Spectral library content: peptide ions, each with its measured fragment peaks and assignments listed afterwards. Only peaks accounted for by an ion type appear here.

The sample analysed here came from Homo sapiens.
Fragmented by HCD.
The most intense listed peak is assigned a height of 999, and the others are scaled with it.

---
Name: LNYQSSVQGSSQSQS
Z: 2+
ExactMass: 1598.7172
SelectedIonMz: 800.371
MZ: [216.0997, 228.1361, 808.3486, 234.1099, 321.1427, 217.0833, 391.2014, 303.1314, 292.1306, 304.1155, 680.2875, 136.0765, 775.3749, 606.2916, 519.2613, 431.1916, 790.3375, 675.3168, 662.2810, 920.4569, 518.2250, 406.1750, 536.2355, 493.2078, 502.2355, 693.3282, 449.2016, 379.1651, 903.4366, 907.4200, 211.1097, 676.3082, 360.1536]
intensity: [999, 689, 342, 297, 283, 275, 271, 250, 232, 226, 222, 221, 174, 171, 166, 151, 149, 149, 134, 127, 127, 125, 117, 103, 67, 67, 64, 61, 59, 55, 53, 51, 51]
label: ["y2-H2O", "b2", "y8", "y2", "y3", "y2-NH3", "b3", "y3-H2O", "internal-YQ", "y3-NH3", "y7", "imm. Y", "b7-NH3", "b5", "b4", "y4-H2O", "y8-H2O", "b6-H2O", "y7-H2O", "b8", "y5-H2O", "internal-NYQ", "y5", "internal-NYQS", "b4-NH3", "b6", "y4", "internal-YQS", "b8-NH3", "y9", "b2-NH3", "b6-NH3", "internal-QGSS"]
Match confidence: near certain

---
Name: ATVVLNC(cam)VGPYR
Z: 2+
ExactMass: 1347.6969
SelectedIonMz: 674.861
MZ: [254.1514, 865.4025, 978.4878, 492.2595, 1077.5562, 272.1614, 751.3607, 185.1660, 371.2313, 591.3286, 173.0933, 171.1503, 155.0824, 175.1200, 435.2386, 343.2357, 199.1453, 136.0765, 145.0980, 201.1247, 173.1294, 213.1611, 133.0440, 475.2336, 848.3773, 1177.6257, 961.4648, 228.1347, 1176.6243, 418.2122, 466.3044, 244.1662]
intensity: [999, 727, 719, 524, 328, 279, 256, 236, 234, 212, 166, 165, 163, 149, 139, 139, 123, 106, 97, 94, 89, 83, 82, 73, 65, 64, 61, 59, 52, 49, 44, 40]
label: ["b3-H2O", "y7", "y8", "y4", "y9", "b3", "y6", "internal-VL-CO", "b4", "y5", "b2", "internal-VV-CO", "b2-H2O", "y1", "y3", "a4", "internal-VV", "imm. Y", "a2", "internal-TV", "internal-TV-CO", "internal-VL", "imm. C(cam)", "y4-NH3", "y7-NH3", "y10 isotope", "y8-NH3", "internal-LN", "y10", "y3-NH3", "b5-H2O", "a3"]
Match confidence: near certain